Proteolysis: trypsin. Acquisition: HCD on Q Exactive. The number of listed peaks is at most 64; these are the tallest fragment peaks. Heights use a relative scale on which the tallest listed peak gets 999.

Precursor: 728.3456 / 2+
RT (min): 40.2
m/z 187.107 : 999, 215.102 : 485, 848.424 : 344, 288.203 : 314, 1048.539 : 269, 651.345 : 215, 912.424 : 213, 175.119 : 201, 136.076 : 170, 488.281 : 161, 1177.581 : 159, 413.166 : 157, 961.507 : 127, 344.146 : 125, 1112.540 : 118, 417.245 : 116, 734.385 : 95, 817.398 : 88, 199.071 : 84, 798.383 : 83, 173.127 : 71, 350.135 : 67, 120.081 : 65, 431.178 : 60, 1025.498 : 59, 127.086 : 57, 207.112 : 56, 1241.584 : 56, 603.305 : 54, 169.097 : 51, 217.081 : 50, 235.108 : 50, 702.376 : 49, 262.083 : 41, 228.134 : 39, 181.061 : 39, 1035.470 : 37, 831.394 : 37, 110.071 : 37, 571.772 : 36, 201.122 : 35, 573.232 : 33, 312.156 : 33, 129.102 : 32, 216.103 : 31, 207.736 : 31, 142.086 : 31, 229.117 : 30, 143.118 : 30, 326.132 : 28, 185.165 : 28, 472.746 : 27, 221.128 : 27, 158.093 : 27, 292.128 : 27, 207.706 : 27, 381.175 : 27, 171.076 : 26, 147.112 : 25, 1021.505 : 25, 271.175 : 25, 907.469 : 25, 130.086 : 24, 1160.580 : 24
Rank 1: DVESLNM(+15.99)YAELR
Probability correct: 0.99
Could also be: n/a
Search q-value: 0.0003 | Order taken from the database: D1-V2
Peaks accounted for:
* 187.107 = a2
* 215.102 = b2
* 848.424 = y7-CH4SO
* 288.203 = y2
* 1048.539 = y9-CH4SO
* 651.345 = y5
* 912.424 = y7
* 175.119 = y1
* 136.076 = Y immonium
* 488.281 = y4
* 1177.581 = y10-CH4SO
* 413.166 = b4-H2O
* 961.507 = y8-CH4SO
* 344.146 = b3
* 1112.540 = y9
* 417.245 = y3
* 734.385 = y6-CH4SO
* 199.071 = ES-H2O internal
* 798.383 = y6
* 173.127 = SL-CO internal
* 431.178 = b4
* 1025.498 = y8
* 207.112 = YA-CO internal
* 1241.584 = y10
* 217.081 = ES internal
* 235.108 = YA internal
* 262.083 = NM(+15.99) internal
* 228.134 = LN internal
* 201.122 = SL internal
* 229.117 = VE internal
* 326.132 = b3-H2O
* 158.093 = y1-NH3
* 271.175 = y2-NH3